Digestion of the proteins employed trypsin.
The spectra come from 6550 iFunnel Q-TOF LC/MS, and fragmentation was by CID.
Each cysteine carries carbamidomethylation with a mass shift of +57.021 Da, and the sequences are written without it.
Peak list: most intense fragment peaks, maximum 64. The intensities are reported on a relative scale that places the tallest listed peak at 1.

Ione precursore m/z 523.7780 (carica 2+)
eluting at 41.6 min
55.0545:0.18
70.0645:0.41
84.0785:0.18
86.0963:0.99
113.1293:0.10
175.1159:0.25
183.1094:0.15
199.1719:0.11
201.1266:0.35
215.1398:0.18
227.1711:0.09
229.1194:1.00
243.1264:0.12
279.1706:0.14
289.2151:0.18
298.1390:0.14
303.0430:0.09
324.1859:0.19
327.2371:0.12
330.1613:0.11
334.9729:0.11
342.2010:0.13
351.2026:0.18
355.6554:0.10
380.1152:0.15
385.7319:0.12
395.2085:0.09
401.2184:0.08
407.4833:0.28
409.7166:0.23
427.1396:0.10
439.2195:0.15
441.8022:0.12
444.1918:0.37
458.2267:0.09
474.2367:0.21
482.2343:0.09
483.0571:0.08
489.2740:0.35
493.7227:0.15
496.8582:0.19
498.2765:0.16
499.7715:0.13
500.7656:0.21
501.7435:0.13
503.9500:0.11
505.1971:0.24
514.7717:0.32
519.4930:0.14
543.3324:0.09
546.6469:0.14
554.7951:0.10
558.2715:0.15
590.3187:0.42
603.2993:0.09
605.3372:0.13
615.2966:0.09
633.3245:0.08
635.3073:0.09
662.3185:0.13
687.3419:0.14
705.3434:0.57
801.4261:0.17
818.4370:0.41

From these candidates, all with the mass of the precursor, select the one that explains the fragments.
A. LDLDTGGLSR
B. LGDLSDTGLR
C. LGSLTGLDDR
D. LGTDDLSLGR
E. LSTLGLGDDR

A, i.e. LDLDTGGLSR.

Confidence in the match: near certain
Assignments: 86.0963 = L/I immonium | 175.1159 = y1 | 201.1266 = a2 | 229.1194 = b2 | 324.1859 = b3-H2O | 330.1613 = LDT internal | 342.2010 = b3 | 409.7166 = y8^2 | 439.2195 = b4-H2O | 458.2267 = y9-H2O^2 | 489.2740 = y5 | 514.7717 = parent-H2O^2 | 558.2715 = b5 | 590.3187 = y6 | 615.2966 = b6 | 687.3419 = y7-H2O | 705.3434 = y7 | 818.4370 = y8